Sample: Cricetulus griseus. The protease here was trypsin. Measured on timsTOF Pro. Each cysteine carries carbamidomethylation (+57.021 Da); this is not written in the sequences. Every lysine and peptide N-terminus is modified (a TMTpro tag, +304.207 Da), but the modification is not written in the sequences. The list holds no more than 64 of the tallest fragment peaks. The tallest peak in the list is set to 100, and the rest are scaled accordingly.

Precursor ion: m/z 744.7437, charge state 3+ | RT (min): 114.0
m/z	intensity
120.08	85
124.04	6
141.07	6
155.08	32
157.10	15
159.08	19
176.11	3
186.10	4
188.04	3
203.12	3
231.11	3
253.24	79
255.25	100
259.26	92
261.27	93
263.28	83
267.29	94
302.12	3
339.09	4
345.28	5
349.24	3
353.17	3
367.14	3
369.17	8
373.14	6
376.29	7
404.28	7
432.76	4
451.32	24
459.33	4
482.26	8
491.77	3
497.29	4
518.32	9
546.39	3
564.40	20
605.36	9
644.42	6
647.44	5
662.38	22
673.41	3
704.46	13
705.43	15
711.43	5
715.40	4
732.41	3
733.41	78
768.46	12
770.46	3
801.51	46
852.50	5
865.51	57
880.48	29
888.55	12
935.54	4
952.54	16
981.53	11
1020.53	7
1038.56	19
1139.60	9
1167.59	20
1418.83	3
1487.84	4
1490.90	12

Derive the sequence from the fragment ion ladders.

The precursor's neutral mass is 2231.209 Da, given m/z 744.7437 and charge 3+.

y ions read from the C-terminal end; the starting point is water plus a proton (19.018):
y1 451.32: +432.30 = K(+304.21)
y2 564.40: +113.08 = L/I
y3 711.43: +147.03 = M(+15.99)
y4 768.46: +57.03 = G
y5 865.51: +97.05 = P
y6 952.54: +87.03 = S
Going from the last y ion to the whole peptide (MH+): 1279.68 = a gap of unknown composition

The b ions, taken from the N-terminus, build up from a proton (1.007):
b1 404.28: +403.27 = V with the terminal +304.21
b2 518.32: +114.04 = N
b3 605.36: +87.04 = S
b4 662.38: +57.02 = G
b5 733.41: +71.03 = A
b6 880.48: +147.07 = F
b7 981.53: +101.05 = T
b8 1038.56: +57.03 = G
b9 1167.59: +129.03 = E

The complement of y 952.54 lies 113.09 from b 1167.59: L/I

The peptide VNSGAFTGEISPGM(ox)IK is the match, with a theoretical mass of 2231.212 Da. Caveat: nothing in these steps tells L from I.

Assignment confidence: firm, 99%
Assigned peaks: 120.08 Imm-F; 302.12 internal-PGM(ox); 404.28 b1; 451.32 y1; 518.32 b2; 546.39 y2-H2O; 564.40 y2; 605.36 b3; 647.44 y3-CH4SO; 662.38 b4; 704.46 y4-CH4SO; 711.43 y3; 715.40 b5-H2O; 733.41 b5; 768.46 y4; 801.51 y5-CH4SO; 865.51 y5; 880.48 b6; 952.54 y6; 981.53 b7; 1020.53 b8-H2O; 1038.56 b8; 1139.60 a9; 1167.59 b9